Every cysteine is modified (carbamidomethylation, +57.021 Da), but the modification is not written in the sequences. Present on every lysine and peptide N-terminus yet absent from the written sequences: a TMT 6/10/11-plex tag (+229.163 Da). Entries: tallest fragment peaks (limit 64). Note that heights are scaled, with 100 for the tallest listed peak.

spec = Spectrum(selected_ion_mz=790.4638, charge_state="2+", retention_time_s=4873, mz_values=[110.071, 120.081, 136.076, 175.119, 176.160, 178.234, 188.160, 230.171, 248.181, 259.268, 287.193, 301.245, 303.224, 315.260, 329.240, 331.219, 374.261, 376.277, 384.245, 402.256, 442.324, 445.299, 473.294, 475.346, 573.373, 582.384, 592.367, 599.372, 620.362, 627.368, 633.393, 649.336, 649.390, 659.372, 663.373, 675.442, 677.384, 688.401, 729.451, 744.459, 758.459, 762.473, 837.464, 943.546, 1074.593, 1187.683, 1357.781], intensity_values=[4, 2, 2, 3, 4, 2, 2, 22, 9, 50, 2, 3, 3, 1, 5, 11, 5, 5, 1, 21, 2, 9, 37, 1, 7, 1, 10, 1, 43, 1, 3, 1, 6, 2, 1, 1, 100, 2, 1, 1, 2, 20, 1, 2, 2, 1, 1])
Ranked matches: {"VIGM(+15.99)FVN(+0.98)TLALR": 0.35, "VIGM(+15.99)FVNTLALR selected as M+1": 0.10}
Peaks accounted for (best match):
ion	m/z
Imm-F	120.08
y_1	175.12
intact tag	230.17
a_1	301.25
b_1	329.24
b_2	442.32
y_5	573.37
b_4-CH4SO	582.38
y_6	688.40
b_5-CH4SO	729.45
precursor-CH4SO++	758.46
b_7-CH4SO	943.55
y_10-CH4SO	1074.59
y_11-CH4SO	1187.68

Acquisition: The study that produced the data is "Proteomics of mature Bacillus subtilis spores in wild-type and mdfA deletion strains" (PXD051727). Species sampled: Bacillus subtilis PY79. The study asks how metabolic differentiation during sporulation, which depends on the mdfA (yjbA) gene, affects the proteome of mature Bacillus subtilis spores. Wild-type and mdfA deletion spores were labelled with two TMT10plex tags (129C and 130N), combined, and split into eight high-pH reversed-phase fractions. Experimental condition: strain: PY79; material: mature spores; extract: high pH reversed-phase peptide fraction; fraction: 6. The digest was prepared with trypsin. Acquired on Orbitrap Fusion.